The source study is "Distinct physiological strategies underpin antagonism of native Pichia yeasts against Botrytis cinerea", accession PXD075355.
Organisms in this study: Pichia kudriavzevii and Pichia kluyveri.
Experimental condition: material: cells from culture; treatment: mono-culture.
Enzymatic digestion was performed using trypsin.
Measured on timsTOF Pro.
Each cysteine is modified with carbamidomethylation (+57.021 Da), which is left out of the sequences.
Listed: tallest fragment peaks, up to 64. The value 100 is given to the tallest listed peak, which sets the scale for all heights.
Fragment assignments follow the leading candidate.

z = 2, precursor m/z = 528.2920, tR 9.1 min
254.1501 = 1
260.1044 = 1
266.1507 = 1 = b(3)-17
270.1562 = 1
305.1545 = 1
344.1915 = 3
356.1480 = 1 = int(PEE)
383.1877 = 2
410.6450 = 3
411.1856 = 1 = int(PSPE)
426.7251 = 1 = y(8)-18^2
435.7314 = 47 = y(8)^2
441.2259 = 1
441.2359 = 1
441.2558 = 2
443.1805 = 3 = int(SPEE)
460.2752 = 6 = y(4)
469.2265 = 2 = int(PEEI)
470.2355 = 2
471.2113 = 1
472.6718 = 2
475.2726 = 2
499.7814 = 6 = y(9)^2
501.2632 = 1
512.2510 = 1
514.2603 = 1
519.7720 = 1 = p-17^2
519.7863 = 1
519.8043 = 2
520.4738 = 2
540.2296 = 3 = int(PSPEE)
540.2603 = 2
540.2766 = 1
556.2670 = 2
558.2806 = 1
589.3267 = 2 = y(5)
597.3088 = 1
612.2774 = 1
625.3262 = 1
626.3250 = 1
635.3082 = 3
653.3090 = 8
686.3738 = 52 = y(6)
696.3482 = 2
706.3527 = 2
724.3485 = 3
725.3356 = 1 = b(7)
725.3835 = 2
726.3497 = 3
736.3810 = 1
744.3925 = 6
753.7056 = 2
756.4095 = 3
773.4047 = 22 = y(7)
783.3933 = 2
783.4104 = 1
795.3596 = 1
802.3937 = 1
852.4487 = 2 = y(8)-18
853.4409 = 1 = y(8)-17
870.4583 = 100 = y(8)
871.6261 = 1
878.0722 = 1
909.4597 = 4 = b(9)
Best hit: GKPSPEEIAK (99%)
Modified residues: none
Formula: C46H78N12O16
Precursor error: +3.4 ppm
Bond coverage: 8 of 9
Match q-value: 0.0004
Protein: Arc1 protein (DAPK24_054310, A0AAV5RCE0)
Protein positions: 132-141
Observed mass: 1054.569 Da
Order not shown by the fragments: I8-A9